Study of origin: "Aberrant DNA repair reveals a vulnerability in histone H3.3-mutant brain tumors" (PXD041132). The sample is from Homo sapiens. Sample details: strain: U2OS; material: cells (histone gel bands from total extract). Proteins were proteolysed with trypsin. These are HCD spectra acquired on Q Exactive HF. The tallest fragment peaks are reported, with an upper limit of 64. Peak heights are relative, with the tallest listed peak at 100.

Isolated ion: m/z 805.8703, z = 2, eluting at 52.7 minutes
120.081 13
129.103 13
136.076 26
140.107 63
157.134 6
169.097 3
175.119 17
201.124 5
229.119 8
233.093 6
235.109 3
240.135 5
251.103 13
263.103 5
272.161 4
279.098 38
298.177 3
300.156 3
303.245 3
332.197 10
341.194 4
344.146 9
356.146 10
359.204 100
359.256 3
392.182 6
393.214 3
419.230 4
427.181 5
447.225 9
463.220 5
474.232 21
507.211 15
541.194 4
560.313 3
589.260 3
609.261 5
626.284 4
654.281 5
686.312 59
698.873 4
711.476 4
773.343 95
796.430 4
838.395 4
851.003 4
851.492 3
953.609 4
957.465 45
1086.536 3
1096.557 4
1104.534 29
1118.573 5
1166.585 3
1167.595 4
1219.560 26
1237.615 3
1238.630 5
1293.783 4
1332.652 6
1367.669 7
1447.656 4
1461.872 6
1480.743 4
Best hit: YDLDFK[Propionyl]SPDDPSR
How sure: 0.90
Modified residues: propionylation on K6 | Chemical formula: C71H103N17O26 | Mass error: +0.0 ppm | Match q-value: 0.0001 | Protein match: Alpha-enolase (ENO1, P06733) | Organism: Homo sapiens | Measured neutral mass: 1609.726 Da
Peak assignments:
  120.081 imm(F)
  136.076 imm(Y)
  175.119 y1
  201.124 internal-DL-CO
  229.119 internal-DL
  235.109 internal-DF-CO
  251.103 a2
  263.103 internal-DF
  272.161 internal-K[Propionyl]S
  279.098 b2
  332.197 internal-FK[Propionyl]
  341.194 y3-H2O
  344.146 internal-DLD
  359.204 y3
  392.182 b3
  419.230 internal-FK[Propionyl]S
  447.225 internal-DFK[Propionyl]
  463.220 b7²⁺
  474.232 y4
  507.211 b4
  560.313 internal-LDFK[Propionyl]
  589.260 y5
  626.284 a5
  654.281 b5
  686.312 y6
  773.343 y7
  838.395 b6
  957.465 y8
  1104.534 y9
  1219.560 y10
  1332.652 y11